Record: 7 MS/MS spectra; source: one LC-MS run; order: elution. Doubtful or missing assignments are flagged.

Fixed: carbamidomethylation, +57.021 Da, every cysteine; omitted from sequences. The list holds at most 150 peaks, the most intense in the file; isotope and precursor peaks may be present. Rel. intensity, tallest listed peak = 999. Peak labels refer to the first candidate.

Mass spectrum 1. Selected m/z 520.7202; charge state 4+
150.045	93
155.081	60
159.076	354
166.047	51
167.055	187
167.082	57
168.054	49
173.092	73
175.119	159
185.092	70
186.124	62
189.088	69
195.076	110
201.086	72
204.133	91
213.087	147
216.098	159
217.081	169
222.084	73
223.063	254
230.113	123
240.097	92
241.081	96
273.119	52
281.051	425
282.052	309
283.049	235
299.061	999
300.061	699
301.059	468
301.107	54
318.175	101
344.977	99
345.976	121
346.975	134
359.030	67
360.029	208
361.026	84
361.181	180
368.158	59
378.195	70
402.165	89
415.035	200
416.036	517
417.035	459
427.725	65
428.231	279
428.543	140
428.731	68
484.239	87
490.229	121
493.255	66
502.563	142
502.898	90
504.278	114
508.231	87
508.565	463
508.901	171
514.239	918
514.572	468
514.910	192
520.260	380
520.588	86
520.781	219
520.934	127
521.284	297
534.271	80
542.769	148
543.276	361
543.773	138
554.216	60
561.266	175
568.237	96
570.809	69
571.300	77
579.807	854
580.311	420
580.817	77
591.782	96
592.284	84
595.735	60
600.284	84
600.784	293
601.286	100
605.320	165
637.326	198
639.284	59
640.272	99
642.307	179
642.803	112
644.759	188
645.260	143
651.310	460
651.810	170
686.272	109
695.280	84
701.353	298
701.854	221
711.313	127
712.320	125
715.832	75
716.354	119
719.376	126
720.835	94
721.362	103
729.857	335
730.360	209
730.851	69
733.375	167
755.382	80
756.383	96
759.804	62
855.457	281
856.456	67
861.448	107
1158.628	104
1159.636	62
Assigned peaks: 175.12 is y1, 361.18 is y3, 490.23 is y4, 561.27 is y5, 201.09 is b2, 554.22 is b5, 368.16 is b10 3+, 644.76 is b12 2+, 695.28 is b13 2+, 759.80 is b14 2+, 273.12 is y2-NH3, 686.27 is b13-H2O 2+, 173.09 is a2, 645.26 is b12 2+ isotope
Best candidate: AESHEPGHQEADTEAEADR with an M+1 precursor [fairly confident, 90%]
Modifications: none
Theoretical neutral mass: 2077.8573 Da
Backbone bonds with an ion: 9 of 18

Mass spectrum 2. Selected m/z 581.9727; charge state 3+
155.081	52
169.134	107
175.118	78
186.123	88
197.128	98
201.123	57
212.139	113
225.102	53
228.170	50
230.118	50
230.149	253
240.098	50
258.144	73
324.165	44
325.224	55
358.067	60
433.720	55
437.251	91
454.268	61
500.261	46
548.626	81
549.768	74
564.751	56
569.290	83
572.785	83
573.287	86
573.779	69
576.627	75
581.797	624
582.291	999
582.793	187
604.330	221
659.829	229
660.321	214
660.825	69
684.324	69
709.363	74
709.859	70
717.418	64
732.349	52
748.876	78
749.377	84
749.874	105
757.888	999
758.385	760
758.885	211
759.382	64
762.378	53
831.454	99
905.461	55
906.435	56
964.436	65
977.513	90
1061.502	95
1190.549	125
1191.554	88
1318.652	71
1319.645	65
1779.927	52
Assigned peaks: 604.33 is y5, 717.42 is y6, 831.45 is y7, 1061.50 is y9, 1190.55 is y10, 1318.65 is y11, 659.83 is y11 2+, 709.36 is y12 2+, 757.89 is y13 2+, 230.15 is b2, 258.14 is y2-H2O, 748.88 is y13-H2O 2+, 749.38 is y13-NH3 2+, 212.14 is b2-H2O, 169.13 is internal PV-CO, 197.13 is internal PV, 201.12 is internal LS, 228.17 is internal VK, 325.22 is internal KPV, 454.27 is internal PVKE, 569.29 is internal PVKED, 684.32 is internal PVKEDN(deam), 709.86 is y12 2+ isotope, 749.87 is y13-NH3 2+ isotope, 758.39 is y13 2+ isotope, 758.89 is y13 2+ 2nd isotope, 759.38 is y13 2+ 3rd isotope, 1191.55 is y10 isotope, 1319.65 is y11 isotope
Best candidate: TKPVKEDN(deam)NLSLQEK [fairly confident, 85%]; alternatively TKPVKEDNN(deam)LSLQEK [doubtful, 10%]
The peaks do not settle the modification site.
Modifications: deamidation on N8
Theoretical neutral mass: 1742.9050 Da
Precursor mass error: -5.0 ppm
Backbone bonds with an ion: 8 of 14

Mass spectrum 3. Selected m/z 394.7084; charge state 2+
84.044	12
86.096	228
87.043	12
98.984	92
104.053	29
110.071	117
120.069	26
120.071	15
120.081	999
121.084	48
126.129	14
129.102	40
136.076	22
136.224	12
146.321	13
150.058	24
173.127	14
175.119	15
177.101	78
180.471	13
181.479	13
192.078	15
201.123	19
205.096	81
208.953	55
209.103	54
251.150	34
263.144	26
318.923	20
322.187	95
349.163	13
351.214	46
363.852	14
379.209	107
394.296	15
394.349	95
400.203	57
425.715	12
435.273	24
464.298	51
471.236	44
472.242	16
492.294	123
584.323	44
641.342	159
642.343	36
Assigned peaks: 150.06 is y1, 263.14 is y2, 400.20 is y3, 471.24 is y4, 584.32 is y5, 641.34 is y6, 205.10 is b2, 177.10 is a2, 209.10 is internal AH, 251.15 is internal HL, 322.19 is internal LAH, 379.21 is internal GLAH, 435.27 is internal LAHL, 86.10 is immonium L/I, 104.05 is immonium M, 110.07 is immonium H, 120.08 is immonium F, 121.08 is immonium F isotope, 472.24 is y4 isotope, 642.34 is y6 isotope
Best candidate: FGLAHLM [confident, 99%]
Modifications: none
Theoretical neutral mass: 787.4051 Da
Precursor mass error: -3.6 ppm
Backbone bonds with an ion: 6 of 6

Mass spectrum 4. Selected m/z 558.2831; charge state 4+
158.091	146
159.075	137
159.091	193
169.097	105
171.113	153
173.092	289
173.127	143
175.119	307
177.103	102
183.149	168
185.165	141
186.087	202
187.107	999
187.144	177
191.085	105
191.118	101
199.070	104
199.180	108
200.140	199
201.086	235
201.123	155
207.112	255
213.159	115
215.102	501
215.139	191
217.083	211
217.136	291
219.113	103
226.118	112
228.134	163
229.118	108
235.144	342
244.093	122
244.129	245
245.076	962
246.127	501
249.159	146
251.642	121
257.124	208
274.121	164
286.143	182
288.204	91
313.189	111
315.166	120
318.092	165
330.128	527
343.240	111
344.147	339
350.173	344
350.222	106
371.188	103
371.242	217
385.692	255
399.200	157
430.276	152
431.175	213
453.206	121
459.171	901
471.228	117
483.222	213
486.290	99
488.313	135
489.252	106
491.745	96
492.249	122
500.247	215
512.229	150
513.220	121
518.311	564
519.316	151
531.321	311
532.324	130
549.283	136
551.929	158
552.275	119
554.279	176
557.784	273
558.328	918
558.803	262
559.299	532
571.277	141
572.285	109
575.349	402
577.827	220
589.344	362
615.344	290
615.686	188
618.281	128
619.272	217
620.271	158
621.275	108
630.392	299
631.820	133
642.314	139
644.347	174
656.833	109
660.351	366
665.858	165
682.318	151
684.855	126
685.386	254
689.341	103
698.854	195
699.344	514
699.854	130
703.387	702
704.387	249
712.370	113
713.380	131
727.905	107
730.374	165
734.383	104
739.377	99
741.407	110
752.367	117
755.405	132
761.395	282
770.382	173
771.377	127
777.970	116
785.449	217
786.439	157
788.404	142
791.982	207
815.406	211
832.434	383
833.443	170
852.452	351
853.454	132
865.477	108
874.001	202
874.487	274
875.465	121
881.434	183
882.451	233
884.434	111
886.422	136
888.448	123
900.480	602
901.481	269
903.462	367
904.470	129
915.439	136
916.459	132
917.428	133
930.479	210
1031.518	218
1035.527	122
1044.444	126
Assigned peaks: 712.37 is y6, 730.37 is y12 2+, 399.20 is b4, 500.25 is b5, 699.34 is b8, 770.38 is b9, 453.21 is y4-NH3, 1035.53 is y9-NH3, 483.22 is b5-NH3, 682.32 is b8-NH3, 752.37 is b9-H2O, 713.38 is y6 isotope
Best candidate: QAAQTAGAAM(ox)FLPRSIEADHK with an M+1 precursor [tentative, 40%]

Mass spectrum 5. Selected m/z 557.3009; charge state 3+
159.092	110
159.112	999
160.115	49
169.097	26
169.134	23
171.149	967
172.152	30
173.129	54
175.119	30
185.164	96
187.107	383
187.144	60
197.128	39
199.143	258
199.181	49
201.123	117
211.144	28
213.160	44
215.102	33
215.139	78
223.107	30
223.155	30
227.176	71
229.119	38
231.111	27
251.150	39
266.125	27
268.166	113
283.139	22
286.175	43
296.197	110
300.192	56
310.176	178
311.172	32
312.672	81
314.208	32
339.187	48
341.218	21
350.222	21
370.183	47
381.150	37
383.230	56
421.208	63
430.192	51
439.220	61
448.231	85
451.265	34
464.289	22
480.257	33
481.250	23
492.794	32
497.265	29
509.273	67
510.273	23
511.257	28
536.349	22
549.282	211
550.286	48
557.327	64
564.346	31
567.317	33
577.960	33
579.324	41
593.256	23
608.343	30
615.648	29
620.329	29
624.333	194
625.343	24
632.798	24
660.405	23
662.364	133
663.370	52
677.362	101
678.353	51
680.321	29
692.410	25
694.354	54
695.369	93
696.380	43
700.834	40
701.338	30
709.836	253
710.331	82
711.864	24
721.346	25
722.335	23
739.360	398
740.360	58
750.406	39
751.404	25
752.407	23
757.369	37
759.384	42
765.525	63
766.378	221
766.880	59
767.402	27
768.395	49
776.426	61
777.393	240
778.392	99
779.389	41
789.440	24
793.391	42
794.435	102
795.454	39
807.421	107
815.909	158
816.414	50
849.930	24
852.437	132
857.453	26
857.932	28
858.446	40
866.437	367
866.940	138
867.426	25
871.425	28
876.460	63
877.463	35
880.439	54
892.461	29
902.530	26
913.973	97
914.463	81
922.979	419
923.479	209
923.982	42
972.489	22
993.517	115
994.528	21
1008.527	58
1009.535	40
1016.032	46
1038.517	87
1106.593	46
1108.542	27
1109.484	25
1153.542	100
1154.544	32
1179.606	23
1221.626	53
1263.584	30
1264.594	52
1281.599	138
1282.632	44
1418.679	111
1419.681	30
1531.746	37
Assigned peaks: 448.23 is y3, 549.28 is y4, 662.36 is y5, 777.39 is y6, 876.46 is y7, 197.13 is b2, 509.27 is b5, 608.34 is b6, 695.37 is b7, 794.44 is b8, 1008.53 is b10, 759.38 is y6-H2O, 858.45 is y7-H2O, 677.36 is b7-H2O, 678.35 is b7-NH3, 776.43 is b8-H2O, 169.13 is a2, 510.27 is b5 isotope, 550.29 is y4 isotope, 663.37 is y5 isotope, 778.39 is y6 isotope, 779.39 is y6 2nd isotope, 877.46 is y7 isotope, 1009.54 is b10 isotope
Best candidate: VPTPNVSVVDLTCRL [fairly confident, 90%]
Modifications: only the fixed ones
Theoretical neutral mass: 1668.8869 Da
Precursor mass error: -3.6 ppm
Backbone bonds with an ion: 9 of 14

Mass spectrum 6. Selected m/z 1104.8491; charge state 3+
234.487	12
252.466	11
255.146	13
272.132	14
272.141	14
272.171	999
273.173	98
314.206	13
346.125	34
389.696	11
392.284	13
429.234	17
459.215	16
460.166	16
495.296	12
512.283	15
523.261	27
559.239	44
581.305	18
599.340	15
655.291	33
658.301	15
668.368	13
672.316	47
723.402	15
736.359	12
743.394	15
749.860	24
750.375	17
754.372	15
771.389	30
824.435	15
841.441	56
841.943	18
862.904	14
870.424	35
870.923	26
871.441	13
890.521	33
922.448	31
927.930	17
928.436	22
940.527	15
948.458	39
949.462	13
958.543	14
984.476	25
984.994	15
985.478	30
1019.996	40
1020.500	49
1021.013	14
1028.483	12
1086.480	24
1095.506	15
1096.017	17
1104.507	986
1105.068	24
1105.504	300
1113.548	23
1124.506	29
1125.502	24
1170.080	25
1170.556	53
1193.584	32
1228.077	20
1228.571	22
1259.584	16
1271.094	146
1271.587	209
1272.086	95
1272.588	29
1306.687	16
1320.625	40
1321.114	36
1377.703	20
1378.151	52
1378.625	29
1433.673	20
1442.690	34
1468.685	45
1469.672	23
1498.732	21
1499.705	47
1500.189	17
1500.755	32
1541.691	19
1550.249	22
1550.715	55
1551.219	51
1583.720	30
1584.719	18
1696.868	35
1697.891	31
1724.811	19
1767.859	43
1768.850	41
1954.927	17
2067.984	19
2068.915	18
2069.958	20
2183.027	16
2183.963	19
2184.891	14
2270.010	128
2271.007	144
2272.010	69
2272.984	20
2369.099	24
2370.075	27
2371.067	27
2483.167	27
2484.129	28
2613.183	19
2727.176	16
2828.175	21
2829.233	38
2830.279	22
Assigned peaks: 272.17 is y2, 581.31 is y5, 870.42 is y16 2+, 927.93 is y17 2+, 984.48 is y18 2+, 1020.00 is y19 2+, 1170.56 is y21 2+, 1228.08 is y22 2+, 1378.15 is y25 2+, 1550.72 is y28 2+, 314.21 is b3, 429.23 is b4, 672.32 is b6, 771.39 is b7, 255.15 is y2-NH3, 1378.63 is y12-NH3, 1433.67 is y26-H2O 2+, 1541.69 is y28-H2O 2+, 655.29 is b6-NH3, 754.37 is b7-NH3, 743.39 is a7, 346.13 is internal TDE, 460.17 is internal TDEN, 273.17 is y2 isotope, 870.92 is y16 2+ isotope, 928.44 is y17 2+ isotope, 1020.50 is y19 2+ isotope, 1228.57 is y22 2+ isotope, 1551.22 is y28 2+ isotope
Best candidate: LVTDENVSDN(deam)WAIDSSAVSDWNVGRPPDPR [leaning, 75%]; alternatively LVTDENVSDNWAIDSSAVSDWNVGRPPDPR with an M+1 precursor [doubtful, 5%]
Deamidation and a 13C precursor both add about 1 Da.

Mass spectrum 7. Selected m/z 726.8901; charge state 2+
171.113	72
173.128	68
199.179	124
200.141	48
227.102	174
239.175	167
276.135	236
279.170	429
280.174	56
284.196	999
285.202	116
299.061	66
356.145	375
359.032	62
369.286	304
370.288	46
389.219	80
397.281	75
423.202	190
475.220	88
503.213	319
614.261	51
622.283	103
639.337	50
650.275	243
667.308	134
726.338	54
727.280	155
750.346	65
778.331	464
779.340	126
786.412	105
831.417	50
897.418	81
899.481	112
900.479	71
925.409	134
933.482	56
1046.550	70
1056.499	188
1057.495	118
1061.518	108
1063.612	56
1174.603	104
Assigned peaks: 279.17 is y2, 1056.50 is y8, 171.11 is b2, 284.20 is b3, 397.28 is b4, 899.48 is b8, 1046.55 is b9, 1174.60 is b10, 389.22 is y3-H2O, 369.29 is a4, 356.15 is internal PEE, 423.20 is internal FFQ, 503.21 is internal PEEF, 650.28 is internal PEEFF, 280.17 is y2 isotope, 285.20 is b3 isotope, 370.29 is a4 isotope, 900.48 is b8 isotope, 1057.50 is y8 isotope
Best candidate: LGLIPEEFFQFL [confident, 99%]
Modifications: none
Theoretical neutral mass: 1451.7701 Da
Precursor mass error: -3.0 ppm
Backbone bonds with an ion: 6 of 11

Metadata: Sample species: Cricetulus griseus. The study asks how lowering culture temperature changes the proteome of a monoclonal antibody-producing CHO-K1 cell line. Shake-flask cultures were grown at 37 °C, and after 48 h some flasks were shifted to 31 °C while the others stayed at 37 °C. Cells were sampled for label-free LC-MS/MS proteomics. Experimental condition: strain: CHO-K1 (monoclonal antibody producing); material: cells; medium: SFM-II; treatment: temperature shift to 31 °C. The digestion used trypsin. MS/MS on Orbitrap Eclipse, fragmentation by HCD.